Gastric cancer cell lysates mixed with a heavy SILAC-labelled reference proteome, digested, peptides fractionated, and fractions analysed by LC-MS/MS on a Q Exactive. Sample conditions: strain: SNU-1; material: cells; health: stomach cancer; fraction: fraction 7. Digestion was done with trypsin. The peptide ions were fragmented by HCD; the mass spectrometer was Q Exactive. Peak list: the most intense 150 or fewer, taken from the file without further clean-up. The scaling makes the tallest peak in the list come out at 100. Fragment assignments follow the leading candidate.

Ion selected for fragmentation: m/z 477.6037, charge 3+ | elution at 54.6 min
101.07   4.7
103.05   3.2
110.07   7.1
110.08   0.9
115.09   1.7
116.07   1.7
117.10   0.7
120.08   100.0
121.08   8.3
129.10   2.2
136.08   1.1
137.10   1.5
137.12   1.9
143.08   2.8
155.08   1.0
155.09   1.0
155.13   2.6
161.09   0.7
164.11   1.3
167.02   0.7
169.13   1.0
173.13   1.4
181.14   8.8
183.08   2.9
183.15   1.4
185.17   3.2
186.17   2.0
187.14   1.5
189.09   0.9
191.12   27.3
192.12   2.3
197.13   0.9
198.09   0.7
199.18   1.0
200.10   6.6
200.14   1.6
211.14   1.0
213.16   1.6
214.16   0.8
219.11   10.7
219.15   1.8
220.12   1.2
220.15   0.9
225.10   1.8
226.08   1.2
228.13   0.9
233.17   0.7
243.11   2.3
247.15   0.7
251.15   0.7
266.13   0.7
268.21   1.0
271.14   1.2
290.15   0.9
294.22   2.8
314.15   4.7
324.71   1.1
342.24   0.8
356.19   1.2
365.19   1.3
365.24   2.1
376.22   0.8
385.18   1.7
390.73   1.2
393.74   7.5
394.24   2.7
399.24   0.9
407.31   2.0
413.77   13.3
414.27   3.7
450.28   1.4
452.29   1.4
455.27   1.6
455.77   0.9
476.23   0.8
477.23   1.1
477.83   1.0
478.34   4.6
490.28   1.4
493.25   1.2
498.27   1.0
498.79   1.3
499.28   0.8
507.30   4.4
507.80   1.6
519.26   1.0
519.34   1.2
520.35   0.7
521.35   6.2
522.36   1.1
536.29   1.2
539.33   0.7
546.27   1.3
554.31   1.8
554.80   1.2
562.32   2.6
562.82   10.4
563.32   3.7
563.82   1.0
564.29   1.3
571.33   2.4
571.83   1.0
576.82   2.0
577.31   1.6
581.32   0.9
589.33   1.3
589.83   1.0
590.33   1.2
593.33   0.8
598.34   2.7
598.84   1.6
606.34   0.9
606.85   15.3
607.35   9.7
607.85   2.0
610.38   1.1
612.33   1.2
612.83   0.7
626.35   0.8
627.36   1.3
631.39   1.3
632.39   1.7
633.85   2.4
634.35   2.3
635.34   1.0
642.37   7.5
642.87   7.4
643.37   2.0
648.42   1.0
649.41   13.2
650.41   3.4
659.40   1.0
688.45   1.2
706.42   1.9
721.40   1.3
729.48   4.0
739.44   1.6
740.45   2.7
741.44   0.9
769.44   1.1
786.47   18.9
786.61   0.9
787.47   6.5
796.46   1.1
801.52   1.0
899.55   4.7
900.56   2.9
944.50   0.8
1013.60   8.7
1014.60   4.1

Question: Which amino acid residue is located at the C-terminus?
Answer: Arginine, R.

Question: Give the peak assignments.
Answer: [(181.14, "y1"), (294.22, "y2"), (407.31, "y3"), (521.35, "y4"), (649.41, "y5"), (786.47, "y6"), (393.74, "y6^2"), (899.55, "y7"), (450.28, "y7^2"), (1013.60, "y8"), (507.30, "y8^2"), (571.33, "y9^2"), (606.85, "y10^2"), (642.37, "y11^2"), (219.11, "b2"), (290.15, "b3"), (164.11, "y1-17"), (769.44, "y6-17"), (498.79, "y8-17^2"), (562.82, "y9-17^2"), (598.34, "y10-17^2"), (633.85, "y11-17^2"), (191.12, "a2"), (115.09, "internal-AA-28"), (143.08, "internal-AA"), (200.10, "internal-AQ"), (200.14, "internal-NL-28"), (228.13, "internal-NL"), (243.11, "internal-QN"), (251.15, "internal-LH"), (266.13, "internal-HQ"), (271.14, "internal-AAQ"), (314.15, "internal-AQN"), (356.19, "internal-QNL"), (365.19, "internal-NLH"), (385.18, "internal-AAQN"), (493.25, "internal-QNLH"), (101.07, "imm(Q)"), (110.07, "imm(H)"), (120.08, "imm(F)"), (121.08, "imm(F)+i"), (192.12, "a2+i"), (220.12, "b2+i"), (394.24, "y6^2+i"), (507.80, "y8^2+i"), (522.36, "y4+i"), (563.32, "y9-17^2+i"), (571.83, "y9^2+i"), (598.84, "y10-17^2+i"), (607.35, "y10^2+i"), (607.85, "y10^2+2i"), (634.35, "y11-17^2+i"), (642.87, "y11^2+i"), (643.37, "y11^2+2i"), (650.41, "y5+i"), (787.47, "y6+i"), (900.56, "y7+i"), (1014.60, "y8+i")]

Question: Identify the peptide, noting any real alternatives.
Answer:
1. FAAQNLHQNLIR[Label:13C(6)] (prob. 99%)

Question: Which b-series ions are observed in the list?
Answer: b2 and b3.

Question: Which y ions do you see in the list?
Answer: y1, y2, y3, y4, y5, y6, y7, y8, y9, y10 and y11.

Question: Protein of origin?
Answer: Integrin-linked kinase-associated serine/threonine phosphatase 2C (ILKAP, Q9H0C8), residues 162 to 173.